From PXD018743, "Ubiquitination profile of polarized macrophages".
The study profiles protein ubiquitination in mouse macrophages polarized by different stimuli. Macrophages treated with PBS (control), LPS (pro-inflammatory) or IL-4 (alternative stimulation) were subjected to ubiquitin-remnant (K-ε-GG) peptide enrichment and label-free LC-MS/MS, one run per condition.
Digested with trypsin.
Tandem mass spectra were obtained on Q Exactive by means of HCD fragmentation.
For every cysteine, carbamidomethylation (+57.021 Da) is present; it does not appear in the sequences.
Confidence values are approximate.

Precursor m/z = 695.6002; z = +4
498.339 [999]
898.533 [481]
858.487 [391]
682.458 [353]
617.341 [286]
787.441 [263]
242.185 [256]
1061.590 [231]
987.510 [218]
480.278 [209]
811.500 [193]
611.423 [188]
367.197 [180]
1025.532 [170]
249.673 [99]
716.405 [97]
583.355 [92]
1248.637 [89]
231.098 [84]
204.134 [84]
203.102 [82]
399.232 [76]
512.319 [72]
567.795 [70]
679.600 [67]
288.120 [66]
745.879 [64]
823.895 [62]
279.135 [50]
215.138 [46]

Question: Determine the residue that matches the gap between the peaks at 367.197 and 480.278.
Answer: With a residue mass of 113.084, leucine or isoleucine (L/I) matches the gap of 113.081.

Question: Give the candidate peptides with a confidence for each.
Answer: LKTEGNEQM[Oxidation]K[GG]LENFEAAVHLYGK
Estimated probability: 0.90
Other possibilities: LK[GG]TEGNEQM[Oxidation]KLENFEAAVHLYGK, 0.10

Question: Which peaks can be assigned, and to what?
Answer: 858.487 = y8, 617.341 = y5, 787.441 = y7, 242.185 = b2, 987.510 = y9, 480.278 = y4, 367.197 = y3, 716.405 = y6, 1248.637 = y11, 204.134 = y2, 567.795 = y10^2, 679.600 = precursor-CH4SO^4, 288.120 = int. TEG, 745.879 = y13^2